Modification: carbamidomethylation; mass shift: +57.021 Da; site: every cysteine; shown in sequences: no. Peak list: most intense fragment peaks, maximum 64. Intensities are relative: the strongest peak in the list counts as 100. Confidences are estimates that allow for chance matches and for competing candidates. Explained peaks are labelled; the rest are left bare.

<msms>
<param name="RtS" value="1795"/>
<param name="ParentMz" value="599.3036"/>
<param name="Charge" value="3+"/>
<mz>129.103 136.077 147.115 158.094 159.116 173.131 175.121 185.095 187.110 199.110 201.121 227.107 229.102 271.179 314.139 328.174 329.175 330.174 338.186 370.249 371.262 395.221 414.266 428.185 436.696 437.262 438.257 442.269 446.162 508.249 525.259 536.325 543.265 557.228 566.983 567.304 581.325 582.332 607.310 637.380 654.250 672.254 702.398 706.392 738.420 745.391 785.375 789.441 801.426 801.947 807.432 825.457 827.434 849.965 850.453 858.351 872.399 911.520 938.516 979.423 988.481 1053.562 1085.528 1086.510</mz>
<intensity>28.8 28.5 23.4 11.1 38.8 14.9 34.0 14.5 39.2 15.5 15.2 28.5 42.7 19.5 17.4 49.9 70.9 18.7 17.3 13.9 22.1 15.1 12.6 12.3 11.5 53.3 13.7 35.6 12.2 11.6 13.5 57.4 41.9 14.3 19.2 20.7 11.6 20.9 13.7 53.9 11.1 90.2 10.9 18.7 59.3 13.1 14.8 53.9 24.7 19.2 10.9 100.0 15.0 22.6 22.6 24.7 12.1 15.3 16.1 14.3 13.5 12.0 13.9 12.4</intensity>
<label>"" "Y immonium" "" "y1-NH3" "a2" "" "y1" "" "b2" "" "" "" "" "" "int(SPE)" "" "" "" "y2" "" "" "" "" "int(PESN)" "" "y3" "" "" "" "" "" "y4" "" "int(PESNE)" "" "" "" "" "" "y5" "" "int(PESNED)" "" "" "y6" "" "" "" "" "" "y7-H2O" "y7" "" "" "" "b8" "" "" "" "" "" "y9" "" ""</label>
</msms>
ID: VSPESNEDISTTVVYR
Confidence: 99%
Also possible: none close
Elemental formula: C76H122N20O30
Calculated monoisotopic mass: 1794.8636 Da
Mass error: +14.1 ppm
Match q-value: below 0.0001
Species: Homo sapiens
Precursor neutral mass: 1794.889 Da
Residues whose order the peaks leave open: V1-S2, P3-E7

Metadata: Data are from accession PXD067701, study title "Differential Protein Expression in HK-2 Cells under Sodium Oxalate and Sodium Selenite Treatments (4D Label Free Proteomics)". The sample was taken from Homo sapiens. For digestion, trypsin was used. The fragmentation method was HCD, and the measurements were made on Q Exactive.